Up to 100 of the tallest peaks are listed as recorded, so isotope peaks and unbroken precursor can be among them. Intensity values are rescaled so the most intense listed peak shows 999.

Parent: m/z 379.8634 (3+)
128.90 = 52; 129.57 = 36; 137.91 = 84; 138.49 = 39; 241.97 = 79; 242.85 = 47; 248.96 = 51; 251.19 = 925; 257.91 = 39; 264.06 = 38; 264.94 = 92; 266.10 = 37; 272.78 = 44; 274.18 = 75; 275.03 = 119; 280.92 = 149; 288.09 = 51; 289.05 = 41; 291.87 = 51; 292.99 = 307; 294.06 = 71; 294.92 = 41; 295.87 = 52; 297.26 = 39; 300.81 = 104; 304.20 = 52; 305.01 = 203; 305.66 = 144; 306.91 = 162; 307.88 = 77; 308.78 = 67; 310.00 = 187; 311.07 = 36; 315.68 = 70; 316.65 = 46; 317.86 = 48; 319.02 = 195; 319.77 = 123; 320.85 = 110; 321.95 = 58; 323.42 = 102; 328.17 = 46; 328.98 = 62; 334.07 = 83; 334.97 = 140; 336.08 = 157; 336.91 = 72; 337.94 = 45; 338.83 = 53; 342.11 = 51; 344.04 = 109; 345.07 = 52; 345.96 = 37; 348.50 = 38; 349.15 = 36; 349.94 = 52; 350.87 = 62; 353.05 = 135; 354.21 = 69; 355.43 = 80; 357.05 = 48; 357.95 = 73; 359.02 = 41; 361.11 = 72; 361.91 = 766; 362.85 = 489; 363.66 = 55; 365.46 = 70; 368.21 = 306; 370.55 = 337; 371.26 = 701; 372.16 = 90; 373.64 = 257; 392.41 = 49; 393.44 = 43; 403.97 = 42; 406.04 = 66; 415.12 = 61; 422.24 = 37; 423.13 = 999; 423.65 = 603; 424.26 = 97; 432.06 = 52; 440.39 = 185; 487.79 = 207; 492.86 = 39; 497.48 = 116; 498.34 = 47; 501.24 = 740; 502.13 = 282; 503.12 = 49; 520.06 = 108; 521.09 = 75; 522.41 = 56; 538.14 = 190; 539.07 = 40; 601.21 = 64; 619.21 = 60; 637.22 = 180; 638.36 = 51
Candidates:
1. YEGSTVPEKK: 0.99
Mods: none
Elemental formula: C50H80N12O18
Theoretical neutral mass: 1136.5714 Da
Precursor mass error: -2.6 ppm
Explained intensity: 30%
Source protein: Haptoglobin (HP, P00738)
Residues: 313-322
Observed mass: 1136.568 Da
Cleavage: one end was not made by the enzyme
Assigned peaks:
y4 2+: 251.19
y2 or b2-H2O: 275.03
b2: 292.99
y5 2+: 300.81
b6 2+: 319.02
y8 2+ or b8-H2O 2+: 423.13
y4: 501.24
y4 iso1: 502.13
b5: 538.14
b5 iso1: 539.07
b6: 637.22
b6 iso1: 638.36

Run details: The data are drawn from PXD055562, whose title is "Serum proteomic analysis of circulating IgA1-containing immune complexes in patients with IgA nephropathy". Material from Homo sapiens was analysed. Experimental condition: material: blood serum; extract: monomeric IgA1 fraction. Proteolysis: trypsin. Measurements were performed with LTQ Orbitrap Velos as the instrument. Fragment tolerance: 0.5 m/z.